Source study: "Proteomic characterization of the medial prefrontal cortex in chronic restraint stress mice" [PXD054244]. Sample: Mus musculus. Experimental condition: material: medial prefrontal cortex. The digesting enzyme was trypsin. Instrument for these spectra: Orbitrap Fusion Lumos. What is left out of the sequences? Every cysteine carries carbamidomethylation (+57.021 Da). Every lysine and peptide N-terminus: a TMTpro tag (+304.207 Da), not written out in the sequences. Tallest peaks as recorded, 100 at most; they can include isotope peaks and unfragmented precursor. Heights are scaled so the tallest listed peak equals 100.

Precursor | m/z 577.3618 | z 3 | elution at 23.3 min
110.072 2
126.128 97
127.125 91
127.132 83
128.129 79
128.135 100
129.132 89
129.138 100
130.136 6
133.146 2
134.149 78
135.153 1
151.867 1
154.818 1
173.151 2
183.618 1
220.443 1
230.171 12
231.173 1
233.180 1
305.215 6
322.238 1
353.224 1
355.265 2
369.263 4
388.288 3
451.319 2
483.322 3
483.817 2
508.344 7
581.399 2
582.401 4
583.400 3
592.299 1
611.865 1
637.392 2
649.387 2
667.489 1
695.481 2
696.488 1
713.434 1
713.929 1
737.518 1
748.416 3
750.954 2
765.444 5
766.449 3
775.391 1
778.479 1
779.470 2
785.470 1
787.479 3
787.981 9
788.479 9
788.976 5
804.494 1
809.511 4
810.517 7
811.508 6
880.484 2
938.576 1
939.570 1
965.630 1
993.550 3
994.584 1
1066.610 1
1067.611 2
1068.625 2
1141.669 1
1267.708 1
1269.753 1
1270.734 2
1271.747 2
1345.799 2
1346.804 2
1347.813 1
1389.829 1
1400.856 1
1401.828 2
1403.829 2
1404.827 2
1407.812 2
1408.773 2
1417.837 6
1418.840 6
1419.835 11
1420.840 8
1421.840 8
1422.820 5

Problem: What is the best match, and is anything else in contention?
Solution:
1. KIDQEGK (0.99)

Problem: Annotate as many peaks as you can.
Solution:
126.128,tag reporter
127.125,tag reporter
127.132,tag reporter
128.129,tag reporter
128.135,tag reporter
129.132,tag reporter
129.138,tag reporter
130.136,tag reporter
133.146,tag reporter
134.149,tag reporter
135.153,tag reporter
305.215,cleaved tag
369.263,b1++
451.319,y1
483.322,b3++
508.344,y2
611.865,b5++
637.392,y3
737.518,b1
748.416,y4-NH3
765.444,y4
766.449,y4 isotope
880.484,y5
965.630,b3
993.550,y6

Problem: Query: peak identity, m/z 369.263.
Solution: The annotation at m/z 369.263 is b1++, which stands for the first residue (K), charge 2+.